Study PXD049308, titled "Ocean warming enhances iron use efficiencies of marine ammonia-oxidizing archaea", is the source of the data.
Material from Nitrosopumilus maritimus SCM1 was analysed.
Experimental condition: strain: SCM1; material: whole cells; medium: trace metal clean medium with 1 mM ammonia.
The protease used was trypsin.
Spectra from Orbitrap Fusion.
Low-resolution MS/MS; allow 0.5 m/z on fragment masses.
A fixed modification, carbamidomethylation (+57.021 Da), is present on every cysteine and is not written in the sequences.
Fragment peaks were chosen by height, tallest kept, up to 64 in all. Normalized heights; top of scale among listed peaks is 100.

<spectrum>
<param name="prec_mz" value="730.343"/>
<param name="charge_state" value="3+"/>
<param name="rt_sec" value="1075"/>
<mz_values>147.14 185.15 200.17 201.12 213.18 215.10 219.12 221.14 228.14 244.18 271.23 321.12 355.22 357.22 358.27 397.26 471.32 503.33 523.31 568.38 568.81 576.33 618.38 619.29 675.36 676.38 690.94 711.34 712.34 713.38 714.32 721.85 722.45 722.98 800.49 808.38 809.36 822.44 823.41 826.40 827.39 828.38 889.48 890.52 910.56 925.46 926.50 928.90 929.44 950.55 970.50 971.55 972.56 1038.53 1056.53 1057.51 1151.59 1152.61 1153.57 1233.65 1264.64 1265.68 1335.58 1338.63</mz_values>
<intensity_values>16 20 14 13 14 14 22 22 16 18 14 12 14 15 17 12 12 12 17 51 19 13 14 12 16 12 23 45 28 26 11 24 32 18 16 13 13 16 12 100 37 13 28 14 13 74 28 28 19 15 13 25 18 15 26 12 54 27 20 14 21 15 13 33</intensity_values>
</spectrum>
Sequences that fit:
1. YGLTGGKEESEIVDSTSDSSK	90%
Modified residues: none
Formula: C90H145N23O40
Monoisotopic mass: 2188.0019 Da
Explained intensity: 38%
Cleavages seen: 8 of 20
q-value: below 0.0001
Taxon: Nitrosopumilus maritimus
Observed mass: 2188.007 Da
Order taken from the database: Y1-G2, L3-E11, S15-T16, S17-D18
Assignments: 147.14 = y1, 221.14 = b2, 321.12 = y3, 523.31 = y5, 576.33 = b11^2+, 711.34 = y7, 808.38 = y8-18, 809.36 = y8-17, 826.40 = y8, 827.39 = y8 isotope, 925.46 = y9, 926.50 = y9 isotope, 1038.53 = y10, 1151.59 = b11, 1152.61 = b11 isotope, 1264.64 = b12, 1265.68 = b12 isotope